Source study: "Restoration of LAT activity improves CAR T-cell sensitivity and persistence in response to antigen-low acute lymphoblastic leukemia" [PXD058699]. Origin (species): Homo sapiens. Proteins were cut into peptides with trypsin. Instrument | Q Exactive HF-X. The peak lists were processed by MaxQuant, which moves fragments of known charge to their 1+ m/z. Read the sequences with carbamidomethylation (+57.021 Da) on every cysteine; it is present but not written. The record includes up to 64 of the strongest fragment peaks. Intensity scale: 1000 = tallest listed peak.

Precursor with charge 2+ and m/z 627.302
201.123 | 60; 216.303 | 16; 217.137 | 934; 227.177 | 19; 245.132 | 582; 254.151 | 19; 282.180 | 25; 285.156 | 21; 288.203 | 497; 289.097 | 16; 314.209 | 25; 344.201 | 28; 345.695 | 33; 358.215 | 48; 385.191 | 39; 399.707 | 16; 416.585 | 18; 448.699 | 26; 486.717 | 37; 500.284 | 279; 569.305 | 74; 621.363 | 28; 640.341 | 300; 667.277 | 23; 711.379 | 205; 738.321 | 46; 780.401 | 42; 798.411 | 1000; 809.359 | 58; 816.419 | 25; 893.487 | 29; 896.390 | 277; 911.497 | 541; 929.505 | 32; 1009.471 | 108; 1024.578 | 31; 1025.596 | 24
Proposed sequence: MLISAAS[+79.9663]PDIR
Assignment confidence: very high
Modified residues: phosphorylation on S7
Molecular formula: C50H89N14O19PS
Theoretical neutral mass: 1252.5887 Da
Intensity explained: 93%
Bond coverage: 7 of 10
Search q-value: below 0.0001
Protein match: Transcription factor E2F7 (E2F7, Q96AV8)
Organism: Homo sapiens
Observed mass: 1252.589 Da
Residues whose order the peaks leave open: M1-L2, P8-D9, I10-R11
Assignments:
201.123 | 60 "int IS"; 216.303 | 16 "n/a"; 217.137 | 934 "a2"; 227.177 | 19 "int LI"; 245.132 | 582 "b2"; 254.151 | 19 "n/a"; 282.180 | 25 "n/a"; 285.156 | 21 "y5-H3PO4²⁺"; 288.203 | 497 "y2"; 289.097 | 16 "n/a"; 314.209 | 25 "int LIS"; 344.201 | 28 "n/a"; 345.695 | 33 "n/a"; 358.215 | 48 "b3"; 385.191 | 39 "n/a"; 399.707 | 16 "y8-H3PO4²⁺"; 416.585 | 18 "n/a"; 448.699 | 26 "y8²⁺"; 486.717 | 37 "n/a"; 500.284 | 279 "y4"; 569.305 | 74 "b6-H2O"; 621.363 | 28 "n/a"; 640.341 | 300 "y6-H3PO4"; 667.277 | 23 "y5"; 711.379 | 205 "y7-H3PO4"; 738.321 | 46 "y6"; 780.401 | 42 "n/a"; 798.411 | 1000 "y8-H3PO4"; 809.359 | 58 "y7"; 816.419 | 25 "n/a"; 893.487 | 29 "n/a"; 896.390 | 277 "y8"; 911.497 | 541 "y9-H3PO4"; 929.505 | 32 "n/a"; 1009.471 | 108 "y9"; 1024.578 | 31 "y10-H3PO4"; 1025.596 | 24 "n/a"